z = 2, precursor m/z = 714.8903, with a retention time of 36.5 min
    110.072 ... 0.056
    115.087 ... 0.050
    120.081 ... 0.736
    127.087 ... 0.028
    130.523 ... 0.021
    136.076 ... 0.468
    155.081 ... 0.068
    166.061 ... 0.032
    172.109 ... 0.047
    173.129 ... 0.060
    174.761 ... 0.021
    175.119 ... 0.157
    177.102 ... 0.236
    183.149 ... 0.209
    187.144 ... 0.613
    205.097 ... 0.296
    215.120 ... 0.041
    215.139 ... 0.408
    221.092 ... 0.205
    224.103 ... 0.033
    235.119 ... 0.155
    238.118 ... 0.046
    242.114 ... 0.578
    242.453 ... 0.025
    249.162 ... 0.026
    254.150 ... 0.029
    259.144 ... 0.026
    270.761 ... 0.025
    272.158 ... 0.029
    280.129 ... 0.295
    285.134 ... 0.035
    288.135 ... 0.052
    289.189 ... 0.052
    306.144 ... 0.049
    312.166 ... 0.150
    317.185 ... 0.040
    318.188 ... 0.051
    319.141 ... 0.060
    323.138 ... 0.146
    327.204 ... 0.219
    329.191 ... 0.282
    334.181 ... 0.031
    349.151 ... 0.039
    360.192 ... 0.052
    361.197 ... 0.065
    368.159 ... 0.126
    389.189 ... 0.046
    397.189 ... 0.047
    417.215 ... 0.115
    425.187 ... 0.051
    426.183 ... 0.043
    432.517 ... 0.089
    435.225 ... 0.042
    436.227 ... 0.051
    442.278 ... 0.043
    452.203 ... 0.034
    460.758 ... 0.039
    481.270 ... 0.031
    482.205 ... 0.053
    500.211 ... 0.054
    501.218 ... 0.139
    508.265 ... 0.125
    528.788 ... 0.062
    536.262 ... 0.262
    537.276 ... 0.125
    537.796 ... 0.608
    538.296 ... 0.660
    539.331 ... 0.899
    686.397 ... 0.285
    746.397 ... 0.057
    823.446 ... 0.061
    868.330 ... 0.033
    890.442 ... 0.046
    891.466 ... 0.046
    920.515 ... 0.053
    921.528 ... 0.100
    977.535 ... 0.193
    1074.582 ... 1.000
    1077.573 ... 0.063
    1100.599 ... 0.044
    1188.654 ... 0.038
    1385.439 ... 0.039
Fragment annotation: y1 +R (175.119); y3 +PG (329.191); y4 +L (442.278); y5 +P (539.331); y6 +F (686.397); y7 +H (823.446); y8 +P (920.515); y8++ (460.758); y9 +G (977.535); y10 +P (1074.582); y10++ (537.796); b3 +SGP (242.114); b9 (890.442); b11 +PL (1100.599); y3-NH3 (312.166); b3-H2O (224.103); internal GP-CO (127.087); internal GP (155.081); internal PH (235.119); internal HF (285.134); internal PGPHF (536.262); imm(H) (110.072); imm(F) (120.081); y10++ isotope (538.296)
Best hit: SGPLPGPHFPLPGR, probability 0.99
Mods: none | Elemental formula: C67H101N19O16 | Error: -0.9 ppm | Explained intensity: 53% | Bonds covered: 10 of 13 | From protein: Thyroid receptor-interacting protein 6 (TRIP6, Q15654) | Location: 192-205 | Protein's organism: Homo sapiens | Precursor neutral mass: 1427.766 Da | Order not fixed by the main ion series: S1-P3, P12-G13

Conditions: The sample material stems from Homo sapiens. Fragmentation was done with HCD.